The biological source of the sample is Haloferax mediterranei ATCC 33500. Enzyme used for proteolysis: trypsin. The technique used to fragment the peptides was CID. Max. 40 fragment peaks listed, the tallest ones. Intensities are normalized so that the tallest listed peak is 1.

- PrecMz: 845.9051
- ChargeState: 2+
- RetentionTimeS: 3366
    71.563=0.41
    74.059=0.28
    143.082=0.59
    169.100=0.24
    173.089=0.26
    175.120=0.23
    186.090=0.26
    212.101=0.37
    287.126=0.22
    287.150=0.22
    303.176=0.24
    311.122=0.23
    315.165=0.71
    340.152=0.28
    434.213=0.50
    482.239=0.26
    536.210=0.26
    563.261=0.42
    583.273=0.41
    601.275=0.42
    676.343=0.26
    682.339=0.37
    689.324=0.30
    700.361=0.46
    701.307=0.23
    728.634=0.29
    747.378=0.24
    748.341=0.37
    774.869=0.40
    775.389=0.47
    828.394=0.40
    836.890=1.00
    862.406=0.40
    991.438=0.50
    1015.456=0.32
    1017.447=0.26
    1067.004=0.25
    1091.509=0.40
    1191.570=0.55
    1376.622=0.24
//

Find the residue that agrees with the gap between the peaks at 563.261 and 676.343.
A residue mass of 113.084, that of leucine or isoleucine (L/I), matches the observed gap of 113.082.

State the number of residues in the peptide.
16 amino acid residues.

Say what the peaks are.
175.120 (y1), 303.176 (y2), 434.213 (y3), 563.261 (y4), 676.343 (y5), 747.378 (y6), 862.406 (y7), 991.438 (y8), 1191.570 (y10), 1376.622 (y12), 774.869 (y14++), 143.082 (b2), 315.165 (b4), 700.361 (b8), 1015.456 (b11), 482.239 (b6-H2O), 583.273 (b7-H2O), 682.339 (b8-H2O), 836.890 (precursor-H2O++), 74.059 (immonium T)

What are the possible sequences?
AAATGQTVEDALEMQR 0.99

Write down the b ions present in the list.
b2, b4, b8 and b11.

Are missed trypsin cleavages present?
Zero missed sites.

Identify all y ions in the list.
y1, y2, y3, y4, y5, y6, y7, y8, y10, y12 and y14.

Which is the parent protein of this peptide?
Poly(3-hydroxyalkanoate) polymerase subunit PhaE (phaE, I3R9Z3), residues 114 to 129.